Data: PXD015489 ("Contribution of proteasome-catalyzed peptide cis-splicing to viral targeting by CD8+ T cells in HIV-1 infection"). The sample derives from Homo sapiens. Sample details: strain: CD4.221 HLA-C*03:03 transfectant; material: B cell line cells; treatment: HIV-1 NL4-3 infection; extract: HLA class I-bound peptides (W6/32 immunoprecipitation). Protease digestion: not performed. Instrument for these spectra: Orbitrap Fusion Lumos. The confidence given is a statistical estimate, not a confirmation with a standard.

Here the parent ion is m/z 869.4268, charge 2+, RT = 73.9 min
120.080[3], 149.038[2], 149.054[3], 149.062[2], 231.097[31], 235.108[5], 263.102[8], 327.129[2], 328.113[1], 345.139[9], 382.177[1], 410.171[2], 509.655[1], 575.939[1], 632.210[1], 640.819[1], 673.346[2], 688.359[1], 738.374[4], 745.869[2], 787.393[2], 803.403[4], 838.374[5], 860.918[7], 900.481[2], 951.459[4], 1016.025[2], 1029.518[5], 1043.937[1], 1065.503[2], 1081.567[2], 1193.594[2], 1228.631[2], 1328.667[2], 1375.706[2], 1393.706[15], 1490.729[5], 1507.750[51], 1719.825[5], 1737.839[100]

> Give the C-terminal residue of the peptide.
D, that is, aspartate.

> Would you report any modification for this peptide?
No, none.

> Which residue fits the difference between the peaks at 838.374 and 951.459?
Here the gap is 113.085, a match for leucine or isoleucine (L/I) with its residue mass of 113.084.

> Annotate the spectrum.
231.097 is y2 +PD | 345.139 is y3 +N | 673.346 is y6 +KSI | 787.393 is y7 +N | 900.481 is y8 +L | 1029.518 is y9 +E | 1328.667 is y12 +NGK | 738.374 is y13^2 +F | 263.102 is b2 +DF | 410.171 is b3 +F | 838.374 is b7 | 951.459 is b8 +L | 1065.503 is b9 +N | 1193.594 is b10 +K | 640.819 is b11^2 +S | 1393.706 is b12 +I | 1507.750 is b13 +N | 327.129 is y3-H2O | 328.113 is y3-NH3 | 803.403 is y14-NH3^2 | 1375.706 is b12-H2O | 688.359 is b12-H2O^2 | 1490.729 is b13-NH3 | 745.869 is b13-NH3^2 | 235.108 is a2 | 382.177 is a3 | 860.918 is prec-NH3^2 | 1737.839 is prec | 120.080 is immonium F

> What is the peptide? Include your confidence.
DFFNGKELNKSINPD
Certainty: 99%

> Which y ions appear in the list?
y2, y3, y6, y7, y8, y9, y12 and y13.

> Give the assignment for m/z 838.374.
m/z 838.374 is assigned as b7, that is, the first 7 residues (DFFNGKE), charge 1+.

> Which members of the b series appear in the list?
b2, b3, b7, b8, b9, b10, b11, b12 and b13.